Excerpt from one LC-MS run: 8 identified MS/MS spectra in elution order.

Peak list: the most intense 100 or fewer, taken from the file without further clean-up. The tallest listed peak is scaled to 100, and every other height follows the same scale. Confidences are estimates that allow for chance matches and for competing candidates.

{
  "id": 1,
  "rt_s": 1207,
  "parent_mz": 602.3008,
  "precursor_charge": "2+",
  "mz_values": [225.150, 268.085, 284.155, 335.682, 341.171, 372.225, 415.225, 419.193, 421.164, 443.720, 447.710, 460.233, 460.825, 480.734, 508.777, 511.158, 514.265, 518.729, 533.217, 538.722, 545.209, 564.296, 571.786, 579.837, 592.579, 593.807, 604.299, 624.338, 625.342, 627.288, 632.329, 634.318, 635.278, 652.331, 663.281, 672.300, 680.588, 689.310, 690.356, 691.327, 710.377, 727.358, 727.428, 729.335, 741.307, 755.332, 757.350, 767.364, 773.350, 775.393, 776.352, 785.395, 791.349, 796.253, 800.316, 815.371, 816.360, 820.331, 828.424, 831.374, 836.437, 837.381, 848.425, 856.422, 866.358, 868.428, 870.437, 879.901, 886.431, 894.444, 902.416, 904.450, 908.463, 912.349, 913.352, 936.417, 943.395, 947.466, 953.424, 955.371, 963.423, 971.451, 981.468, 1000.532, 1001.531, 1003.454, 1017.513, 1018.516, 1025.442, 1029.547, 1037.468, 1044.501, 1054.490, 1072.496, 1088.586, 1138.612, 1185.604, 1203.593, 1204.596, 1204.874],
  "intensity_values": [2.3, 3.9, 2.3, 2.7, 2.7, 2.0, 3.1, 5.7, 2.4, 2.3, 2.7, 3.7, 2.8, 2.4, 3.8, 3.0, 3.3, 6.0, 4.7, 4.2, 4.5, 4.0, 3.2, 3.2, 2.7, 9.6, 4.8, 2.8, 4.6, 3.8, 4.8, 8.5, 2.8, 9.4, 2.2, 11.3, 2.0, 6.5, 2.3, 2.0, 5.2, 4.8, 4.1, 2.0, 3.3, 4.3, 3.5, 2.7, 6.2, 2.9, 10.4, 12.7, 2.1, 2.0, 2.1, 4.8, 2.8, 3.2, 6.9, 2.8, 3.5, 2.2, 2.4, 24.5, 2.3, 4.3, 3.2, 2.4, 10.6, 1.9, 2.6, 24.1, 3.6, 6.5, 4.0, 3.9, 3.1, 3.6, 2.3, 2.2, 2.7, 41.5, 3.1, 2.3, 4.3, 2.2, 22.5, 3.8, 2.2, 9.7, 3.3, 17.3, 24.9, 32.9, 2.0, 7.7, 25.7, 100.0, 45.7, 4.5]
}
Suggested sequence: GELKSHGFDTL 99%
Bond coverage: 8 of 10
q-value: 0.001
Protein: Tumor necrosis factor alpha-induced protein 2 (TNFAIP2, Q03169)
Organism: Homo sapiens
Matched peaks: y6 = 689.310 | y7 = 776.352 | y8 = 904.450 | y9 = 1017.513 | b6 = 652.331 | b8 = 856.422 | b9 = 971.451 | b10 = 1072.496 | y8-H2O = 886.431 | y8-H2O 2+ = 443.720 | b6-H2O = 634.318 | b7-H2O = 691.327 | b9-H2O = 953.424 | b10-H2O = 1054.490 | a6 = 624.338 | a8 = 828.424 | a10 = 1044.501 | prec = 1203.593 | internal-GFDT = 421.164 | y9 M+1 = 1018.516 | prec M+1 = 1204.596

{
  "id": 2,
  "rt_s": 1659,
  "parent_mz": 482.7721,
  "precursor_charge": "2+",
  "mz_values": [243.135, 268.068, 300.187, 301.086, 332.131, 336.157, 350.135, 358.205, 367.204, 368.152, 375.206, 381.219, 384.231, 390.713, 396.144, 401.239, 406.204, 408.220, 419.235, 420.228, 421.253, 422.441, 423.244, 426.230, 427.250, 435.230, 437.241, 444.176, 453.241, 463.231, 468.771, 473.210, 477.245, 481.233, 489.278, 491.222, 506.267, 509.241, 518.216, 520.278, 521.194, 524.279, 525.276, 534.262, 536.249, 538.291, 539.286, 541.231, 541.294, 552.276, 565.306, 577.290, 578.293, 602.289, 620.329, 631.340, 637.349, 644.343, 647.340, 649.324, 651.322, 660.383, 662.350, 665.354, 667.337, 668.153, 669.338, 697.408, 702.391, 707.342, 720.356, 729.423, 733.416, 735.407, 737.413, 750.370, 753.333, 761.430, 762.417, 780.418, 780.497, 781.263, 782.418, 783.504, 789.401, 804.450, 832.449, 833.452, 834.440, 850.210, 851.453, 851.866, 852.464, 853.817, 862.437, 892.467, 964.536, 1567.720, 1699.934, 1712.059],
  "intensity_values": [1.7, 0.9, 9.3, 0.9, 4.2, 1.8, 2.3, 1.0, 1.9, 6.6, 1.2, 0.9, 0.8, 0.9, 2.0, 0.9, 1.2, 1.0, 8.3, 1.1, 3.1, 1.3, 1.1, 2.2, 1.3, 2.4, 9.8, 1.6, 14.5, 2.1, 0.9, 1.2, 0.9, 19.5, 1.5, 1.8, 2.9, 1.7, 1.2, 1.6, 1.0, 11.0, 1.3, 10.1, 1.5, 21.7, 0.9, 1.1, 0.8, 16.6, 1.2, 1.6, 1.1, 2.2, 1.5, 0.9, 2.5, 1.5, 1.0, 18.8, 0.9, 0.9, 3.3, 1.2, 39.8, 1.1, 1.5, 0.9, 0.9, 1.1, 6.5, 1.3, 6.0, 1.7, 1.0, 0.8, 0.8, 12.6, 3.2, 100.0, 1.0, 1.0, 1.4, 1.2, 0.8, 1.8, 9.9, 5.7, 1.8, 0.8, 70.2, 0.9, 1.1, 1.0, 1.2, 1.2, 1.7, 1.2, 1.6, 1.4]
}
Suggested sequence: LALETHPAL 99%
Bond coverage: 7 of 8
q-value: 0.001
Protein: DNA-binding protein inhibitor ID-4 (ID4, P47928)
Organism: Homo sapiens
Matched peaks: y3 = 300.187 | y4 = 437.241 | y5 = 538.291 | y6 = 667.337 | y7 = 780.418 | y7 2+ = 390.713 | y8 = 851.453 | y8 2+ = 426.230 | b4 = 427.250 | b6 = 665.354 | b7 = 762.417 | y4-H2O = 419.235 | y5-H2O = 520.278 | y6-H2O = 649.324 | b6-H2O = 647.340 | b8-H2O 2+ = 408.220 | prec = 964.536 | internal-LE = 243.135 | internal-THP = 336.157 | internal-ETH = 368.152 | internal-LETH = 481.233 | y5 M+1 = 539.286 | y8 M+1 = 852.464

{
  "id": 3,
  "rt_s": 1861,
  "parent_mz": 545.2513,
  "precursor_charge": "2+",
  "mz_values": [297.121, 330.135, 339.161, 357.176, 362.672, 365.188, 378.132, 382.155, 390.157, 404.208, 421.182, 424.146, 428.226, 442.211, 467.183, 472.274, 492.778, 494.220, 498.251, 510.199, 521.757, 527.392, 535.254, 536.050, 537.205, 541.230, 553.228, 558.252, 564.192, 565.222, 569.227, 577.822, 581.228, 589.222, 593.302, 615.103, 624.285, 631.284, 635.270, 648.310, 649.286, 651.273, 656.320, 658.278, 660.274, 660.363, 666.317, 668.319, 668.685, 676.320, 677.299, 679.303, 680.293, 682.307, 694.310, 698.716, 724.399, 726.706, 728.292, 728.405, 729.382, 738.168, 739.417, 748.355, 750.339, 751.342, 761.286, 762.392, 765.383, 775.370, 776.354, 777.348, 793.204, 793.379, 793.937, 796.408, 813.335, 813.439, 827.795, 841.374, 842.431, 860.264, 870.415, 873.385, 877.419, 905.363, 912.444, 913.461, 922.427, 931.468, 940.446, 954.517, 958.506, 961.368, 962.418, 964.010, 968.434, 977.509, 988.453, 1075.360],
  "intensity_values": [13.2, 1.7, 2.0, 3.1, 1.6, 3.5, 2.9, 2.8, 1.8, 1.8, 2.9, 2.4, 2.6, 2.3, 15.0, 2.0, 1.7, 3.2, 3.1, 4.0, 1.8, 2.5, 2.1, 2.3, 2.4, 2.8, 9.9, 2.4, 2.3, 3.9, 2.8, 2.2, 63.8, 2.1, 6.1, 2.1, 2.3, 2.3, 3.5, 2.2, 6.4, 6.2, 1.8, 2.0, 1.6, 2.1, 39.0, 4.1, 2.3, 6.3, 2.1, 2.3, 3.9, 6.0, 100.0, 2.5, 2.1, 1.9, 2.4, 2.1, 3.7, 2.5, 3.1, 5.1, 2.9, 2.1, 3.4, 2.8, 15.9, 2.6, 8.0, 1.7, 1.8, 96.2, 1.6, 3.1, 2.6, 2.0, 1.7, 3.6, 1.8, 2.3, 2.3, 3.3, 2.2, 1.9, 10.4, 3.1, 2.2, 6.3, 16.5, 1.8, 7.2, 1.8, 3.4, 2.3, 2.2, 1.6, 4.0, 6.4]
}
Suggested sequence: AEEHNIVFM 99%
Bond coverage: 5 of 8
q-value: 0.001
Protein: Tuftelin-interacting protein 11 (TFIP11, Q9UBB9)
Organism: Homo sapiens
Matched peaks: y2 = 297.121 | b4 = 467.183 | b5 = 581.228 | b6 = 694.310 | b7 = 793.379 | b8 = 940.446 | b7-H2O = 775.370 | b7-NH3 = 776.354 | b8-H2O = 922.427 | a5 = 553.228 | a6 = 666.317 | a7 = 765.383 | a8 = 912.444 | internal-HNI = 365.188 | b7-NH3 M+1 = 777.348 | a8 M+1 = 913.461

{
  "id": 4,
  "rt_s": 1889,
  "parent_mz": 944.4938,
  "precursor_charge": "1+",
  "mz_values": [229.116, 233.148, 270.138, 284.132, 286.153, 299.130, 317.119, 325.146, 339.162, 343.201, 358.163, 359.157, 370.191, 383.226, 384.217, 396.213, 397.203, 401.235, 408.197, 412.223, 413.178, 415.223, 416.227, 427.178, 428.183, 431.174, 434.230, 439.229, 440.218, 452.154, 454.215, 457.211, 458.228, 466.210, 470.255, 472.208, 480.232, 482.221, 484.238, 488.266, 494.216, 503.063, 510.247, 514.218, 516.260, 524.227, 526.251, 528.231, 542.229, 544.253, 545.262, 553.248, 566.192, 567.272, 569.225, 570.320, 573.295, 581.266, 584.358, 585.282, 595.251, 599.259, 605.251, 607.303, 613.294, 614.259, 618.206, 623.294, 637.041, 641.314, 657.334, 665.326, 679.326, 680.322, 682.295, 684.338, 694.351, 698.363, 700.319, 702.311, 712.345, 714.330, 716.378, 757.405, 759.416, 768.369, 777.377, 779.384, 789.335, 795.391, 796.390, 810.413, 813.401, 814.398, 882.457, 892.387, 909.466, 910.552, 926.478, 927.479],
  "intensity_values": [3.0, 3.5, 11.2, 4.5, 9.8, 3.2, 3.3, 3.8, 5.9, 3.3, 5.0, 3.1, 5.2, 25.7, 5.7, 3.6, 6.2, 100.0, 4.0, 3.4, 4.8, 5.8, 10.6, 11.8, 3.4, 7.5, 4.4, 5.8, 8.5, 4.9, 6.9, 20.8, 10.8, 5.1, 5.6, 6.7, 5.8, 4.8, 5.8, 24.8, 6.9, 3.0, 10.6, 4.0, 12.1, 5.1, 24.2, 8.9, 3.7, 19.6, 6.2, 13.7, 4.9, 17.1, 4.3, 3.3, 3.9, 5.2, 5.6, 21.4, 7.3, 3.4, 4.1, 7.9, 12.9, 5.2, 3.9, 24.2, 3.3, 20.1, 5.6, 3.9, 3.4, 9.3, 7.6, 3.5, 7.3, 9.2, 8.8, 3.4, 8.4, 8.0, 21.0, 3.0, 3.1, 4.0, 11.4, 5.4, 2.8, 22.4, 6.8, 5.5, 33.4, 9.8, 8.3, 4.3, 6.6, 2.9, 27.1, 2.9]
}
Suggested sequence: VELDSPATL 99%
Bond coverage: 6 of 8
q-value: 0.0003
Protein: ATP-binding cassette sub-family C member 10 (ABCC10, Q5T3U5)
Organism: Homo sapiens
Matched peaks: y2 = 233.148 | y4 = 401.235 | y5 = 488.266 | y7 = 716.378 | b2 = 229.116 | b5 = 544.253 | b6 = 641.314 | b7 = 712.345 | b8 = 813.401 | y4-H2O = 383.226 | y5-H2O = 470.255 | y6-H2O = 585.282 | y7-H2O = 698.363 | b5-H2O = 526.251 | b6-H2O = 623.294 | b8-H2O = 795.391 | a5 = 516.260 | prec-H2O = 926.478 | internal-PAT = 270.138 | internal-ELD = 358.163 | b5 M+1 = 545.262 | b8-H2O M+1 = 796.390 | b8 M+1 = 814.398 | prec-H2O M+1 = 927.479

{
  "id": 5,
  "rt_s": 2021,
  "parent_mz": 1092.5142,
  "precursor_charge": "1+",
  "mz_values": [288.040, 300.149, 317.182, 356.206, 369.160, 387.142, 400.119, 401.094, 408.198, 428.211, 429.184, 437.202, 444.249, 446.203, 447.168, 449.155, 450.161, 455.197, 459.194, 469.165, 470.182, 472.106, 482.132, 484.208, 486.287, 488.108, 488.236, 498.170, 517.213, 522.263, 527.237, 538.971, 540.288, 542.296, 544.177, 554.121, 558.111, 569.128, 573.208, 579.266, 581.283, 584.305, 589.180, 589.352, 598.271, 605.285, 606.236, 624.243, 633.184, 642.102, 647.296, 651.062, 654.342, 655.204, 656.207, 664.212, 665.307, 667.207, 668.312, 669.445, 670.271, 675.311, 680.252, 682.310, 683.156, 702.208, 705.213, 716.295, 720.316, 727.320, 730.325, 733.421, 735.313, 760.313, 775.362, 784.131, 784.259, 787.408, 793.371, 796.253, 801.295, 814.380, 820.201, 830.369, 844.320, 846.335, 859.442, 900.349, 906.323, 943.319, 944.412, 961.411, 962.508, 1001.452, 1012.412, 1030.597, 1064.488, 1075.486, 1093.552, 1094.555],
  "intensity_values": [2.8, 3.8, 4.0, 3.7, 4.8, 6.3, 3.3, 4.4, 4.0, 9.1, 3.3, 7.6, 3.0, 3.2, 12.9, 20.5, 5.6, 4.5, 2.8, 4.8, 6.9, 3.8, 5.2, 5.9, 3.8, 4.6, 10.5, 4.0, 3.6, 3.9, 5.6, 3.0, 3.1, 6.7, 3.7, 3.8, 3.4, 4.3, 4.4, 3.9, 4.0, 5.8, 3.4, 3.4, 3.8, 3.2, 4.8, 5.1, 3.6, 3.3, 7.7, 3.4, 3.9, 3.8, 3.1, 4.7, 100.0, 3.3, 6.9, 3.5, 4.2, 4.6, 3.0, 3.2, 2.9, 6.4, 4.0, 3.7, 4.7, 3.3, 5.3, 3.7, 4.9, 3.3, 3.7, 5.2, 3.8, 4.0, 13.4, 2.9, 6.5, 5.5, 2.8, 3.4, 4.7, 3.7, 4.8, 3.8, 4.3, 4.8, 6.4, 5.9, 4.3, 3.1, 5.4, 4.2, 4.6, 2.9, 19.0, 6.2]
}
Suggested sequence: AEVQPSDSFL 99%
Bond coverage: 5 of 9
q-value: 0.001
Protein: NFX1-type zinc finger-containing protein 1 (ZNFX1, Q9P2E3)
Organism: Homo sapiens
Matched peaks: y6 = 665.307 | y7 = 793.371 | b3 = 300.149 | b4 = 428.211 | b7 = 727.320 | b8 = 814.380 | b9 = 961.411 | y6-H2O = 647.296 | y7-H2O = 775.362 | b9-NH3 = 944.412 | prec-NH3 = 1075.486 | internal-PSDS = 387.142

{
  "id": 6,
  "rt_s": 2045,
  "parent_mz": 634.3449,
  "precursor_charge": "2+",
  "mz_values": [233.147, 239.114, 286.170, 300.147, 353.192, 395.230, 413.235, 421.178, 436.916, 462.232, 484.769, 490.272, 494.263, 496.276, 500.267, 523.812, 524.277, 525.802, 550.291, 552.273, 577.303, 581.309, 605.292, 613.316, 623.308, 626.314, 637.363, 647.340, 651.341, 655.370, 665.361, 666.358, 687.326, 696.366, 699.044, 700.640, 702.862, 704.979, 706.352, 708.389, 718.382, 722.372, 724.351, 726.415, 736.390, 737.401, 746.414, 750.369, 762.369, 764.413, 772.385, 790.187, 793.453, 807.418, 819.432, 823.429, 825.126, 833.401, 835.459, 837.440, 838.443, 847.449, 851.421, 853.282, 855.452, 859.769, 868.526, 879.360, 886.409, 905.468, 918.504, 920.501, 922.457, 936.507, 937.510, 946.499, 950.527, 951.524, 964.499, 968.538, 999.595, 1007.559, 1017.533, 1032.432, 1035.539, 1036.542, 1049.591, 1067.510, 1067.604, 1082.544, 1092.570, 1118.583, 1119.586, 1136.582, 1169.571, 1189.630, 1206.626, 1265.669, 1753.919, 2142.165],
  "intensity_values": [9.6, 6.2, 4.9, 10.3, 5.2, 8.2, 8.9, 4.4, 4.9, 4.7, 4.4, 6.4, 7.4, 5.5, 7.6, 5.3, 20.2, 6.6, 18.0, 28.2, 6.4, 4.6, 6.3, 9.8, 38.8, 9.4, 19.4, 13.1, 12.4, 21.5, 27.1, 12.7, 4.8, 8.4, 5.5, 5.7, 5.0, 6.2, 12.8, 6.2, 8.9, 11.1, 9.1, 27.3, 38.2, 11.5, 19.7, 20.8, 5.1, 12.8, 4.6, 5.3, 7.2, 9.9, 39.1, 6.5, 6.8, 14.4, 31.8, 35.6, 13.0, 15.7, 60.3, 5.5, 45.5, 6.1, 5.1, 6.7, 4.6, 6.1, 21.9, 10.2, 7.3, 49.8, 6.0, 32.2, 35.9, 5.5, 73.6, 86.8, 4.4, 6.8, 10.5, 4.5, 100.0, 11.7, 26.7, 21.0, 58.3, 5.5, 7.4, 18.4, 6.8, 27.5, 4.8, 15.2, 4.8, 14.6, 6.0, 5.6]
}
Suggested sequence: AEVLEAHTIATL 99%
Bond coverage: 10 of 11
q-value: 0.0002
Protein: NFX1-type zinc finger-containing protein 1 (ZNFX1, Q9P2E3)
Organism: Homo sapiens
Matched peaks: y2 = 233.147 | y6 = 655.370 | y7 = 726.415 | y8 = 855.452 | y9 = 968.538 | y9 2+ = 484.769 | y10 = 1067.604 | b3 = 300.147 | b4 = 413.235 | b6 = 613.316 | b7 = 750.369 | b8 = 851.421 | b9 = 964.499 | b10 = 1035.539 | b11 = 1136.582 | y3-H2O = 286.170 | y6-H2O = 637.363 | y7-H2O = 708.389 | y8-H2O = 837.440 | y9-H2O = 950.527 | y10-H2O = 1049.591 | b4-H2O = 395.230 | b8-H2O = 833.401 | b9-H2O = 946.499 | b10-H2O = 1017.533 | b11-H2O = 1118.583 | a7 = 722.372 | a8 = 823.429 | a9 = 936.507 | internal-HT = 239.114 | y8-H2O M+1 = 838.443 | a9 M+1 = 937.510 | y9-H2O M+1 = 951.524 | b10 M+1 = 1036.542 | b11-H2O M+1 = 1119.586

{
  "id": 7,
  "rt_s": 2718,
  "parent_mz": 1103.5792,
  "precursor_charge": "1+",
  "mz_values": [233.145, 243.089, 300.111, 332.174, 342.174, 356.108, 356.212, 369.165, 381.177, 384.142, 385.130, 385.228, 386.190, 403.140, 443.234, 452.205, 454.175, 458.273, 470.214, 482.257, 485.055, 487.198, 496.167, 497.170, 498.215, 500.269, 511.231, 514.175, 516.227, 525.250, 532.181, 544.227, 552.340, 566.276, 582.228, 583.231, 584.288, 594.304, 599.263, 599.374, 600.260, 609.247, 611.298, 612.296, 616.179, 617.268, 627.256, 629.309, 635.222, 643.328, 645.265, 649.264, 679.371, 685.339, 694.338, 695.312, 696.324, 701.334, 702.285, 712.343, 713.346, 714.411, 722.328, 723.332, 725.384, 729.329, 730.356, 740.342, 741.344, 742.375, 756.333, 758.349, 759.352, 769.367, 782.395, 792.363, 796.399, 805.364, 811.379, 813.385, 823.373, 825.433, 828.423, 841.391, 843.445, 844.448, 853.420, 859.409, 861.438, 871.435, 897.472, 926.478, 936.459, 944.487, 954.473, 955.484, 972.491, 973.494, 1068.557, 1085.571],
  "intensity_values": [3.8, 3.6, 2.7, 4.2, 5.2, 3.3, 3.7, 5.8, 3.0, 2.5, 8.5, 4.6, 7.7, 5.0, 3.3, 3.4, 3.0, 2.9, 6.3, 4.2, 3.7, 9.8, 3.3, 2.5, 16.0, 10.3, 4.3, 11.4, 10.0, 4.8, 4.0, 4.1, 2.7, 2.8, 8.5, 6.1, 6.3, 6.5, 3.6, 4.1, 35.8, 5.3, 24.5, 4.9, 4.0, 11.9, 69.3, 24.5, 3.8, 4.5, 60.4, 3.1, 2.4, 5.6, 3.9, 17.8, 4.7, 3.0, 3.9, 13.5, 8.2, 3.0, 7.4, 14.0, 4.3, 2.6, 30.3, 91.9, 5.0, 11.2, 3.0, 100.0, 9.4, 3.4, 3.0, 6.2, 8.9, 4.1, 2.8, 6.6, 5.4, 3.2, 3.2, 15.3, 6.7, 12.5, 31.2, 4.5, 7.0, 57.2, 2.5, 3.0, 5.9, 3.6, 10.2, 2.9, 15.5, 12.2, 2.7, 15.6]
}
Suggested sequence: LEEDGTIITL 99%
Bond coverage: 7 of 9
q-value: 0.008
Protein: Partitioning defective 6 homolog beta (PARD6B, Q9BYG5)
Organism: Homo sapiens
Matched peaks: y2 = 233.145 | y8 = 861.438 | b4 = 487.198 | b5 = 544.227 | b6 = 645.265 | b7 = 758.349 | b8 = 871.435 | b9 = 972.491 | y6-H2O = 599.374 | y7-H2O = 714.411 | y8-H2O = 843.445 | b6-H2O = 627.256 | b7-H2O = 740.342 | b8-H2O = 853.420 | b9-H2O = 954.473 | a5 = 516.227 | a6 = 617.268 | a7 = 730.356 | a9 = 944.487 | prec-H2O = 1085.571 | internal-EDGT = 403.140 | b7-H2O M+1 = 741.344 | b7 M+1 = 759.352 | b9-H2O M+1 = 955.484 | b9 M+1 = 973.494

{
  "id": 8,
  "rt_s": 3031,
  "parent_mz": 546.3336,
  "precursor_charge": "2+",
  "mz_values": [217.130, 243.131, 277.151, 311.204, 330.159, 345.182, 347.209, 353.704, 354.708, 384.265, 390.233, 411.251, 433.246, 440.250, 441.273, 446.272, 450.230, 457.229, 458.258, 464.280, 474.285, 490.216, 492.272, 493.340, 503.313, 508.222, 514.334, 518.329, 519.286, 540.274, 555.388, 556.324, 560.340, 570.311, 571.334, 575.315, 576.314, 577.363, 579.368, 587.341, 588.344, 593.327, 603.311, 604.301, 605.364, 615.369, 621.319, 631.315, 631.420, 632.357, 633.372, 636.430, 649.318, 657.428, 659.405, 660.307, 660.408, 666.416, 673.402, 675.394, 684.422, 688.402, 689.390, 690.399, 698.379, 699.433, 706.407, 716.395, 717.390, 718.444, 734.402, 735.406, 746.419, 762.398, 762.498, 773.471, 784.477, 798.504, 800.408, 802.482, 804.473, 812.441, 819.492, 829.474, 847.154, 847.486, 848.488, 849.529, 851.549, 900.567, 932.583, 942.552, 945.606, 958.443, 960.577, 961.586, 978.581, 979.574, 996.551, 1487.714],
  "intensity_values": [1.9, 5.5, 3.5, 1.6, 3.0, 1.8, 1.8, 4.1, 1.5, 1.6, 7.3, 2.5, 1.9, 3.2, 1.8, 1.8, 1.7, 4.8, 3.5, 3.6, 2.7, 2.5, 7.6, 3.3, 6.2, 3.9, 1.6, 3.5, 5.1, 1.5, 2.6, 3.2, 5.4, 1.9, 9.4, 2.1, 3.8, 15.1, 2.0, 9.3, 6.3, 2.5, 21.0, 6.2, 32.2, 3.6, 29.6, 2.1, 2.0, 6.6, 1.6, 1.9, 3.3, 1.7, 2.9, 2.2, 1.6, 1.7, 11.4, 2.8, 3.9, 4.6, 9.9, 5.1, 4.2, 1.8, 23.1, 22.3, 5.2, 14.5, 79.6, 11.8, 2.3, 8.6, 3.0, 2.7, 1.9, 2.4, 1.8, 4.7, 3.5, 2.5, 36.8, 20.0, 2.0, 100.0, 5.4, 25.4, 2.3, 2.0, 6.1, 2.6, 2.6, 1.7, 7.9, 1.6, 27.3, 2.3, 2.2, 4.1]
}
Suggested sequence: IESKYLILL 99%
Bond coverage: 8 of 8
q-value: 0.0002
Protein: TBC1 domain family member 2B (TBC1D2B, Q9UPU7)
Organism: Homo sapiens
Matched peaks: y6 = 762.498 | y7 = 849.529 | y8 = 978.581 | b2 = 243.131 | b3 = 330.159 | b4 = 458.258 | b5 = 621.319 | b6 = 734.402 | b7 = 847.486 | b8 = 960.577 | b4-H2O = 440.250 | b5-H2O = 603.311 | b5-NH3 = 604.301 | b6-H2O = 716.395 | b7-H2O = 829.474 | b8-H2O = 942.552 | a5 = 593.327 | a6 = 706.407 | a7 = 819.492 | a8 = 932.583 | internal-YL = 277.151 | internal-YLI = 390.233 | internal-SKYL = 492.272 | internal-YLIL = 503.313 | internal-KYLI = 518.329 | b6-H2O M+1 = 717.390 | b6 M+1 = 735.406 | b7 M+1 = 848.488 | b8 M+1 = 961.586 | y8 M+1 = 979.574

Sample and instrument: The sample material stems from Homo sapiens. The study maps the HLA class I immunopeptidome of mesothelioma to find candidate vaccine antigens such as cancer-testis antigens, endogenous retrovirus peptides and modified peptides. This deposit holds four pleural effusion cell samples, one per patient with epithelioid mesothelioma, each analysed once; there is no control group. Conditions of this sample: material: pleural effusion cells; clinical group: epithelioid malignant pleural mesothelioma; extract: HLA class I peptides (W6/32 immunoprecipitation). Take into account that no protease digestion was applied to these peptides. Instrument for these spectra: Bruker Daltonics timsTOF series.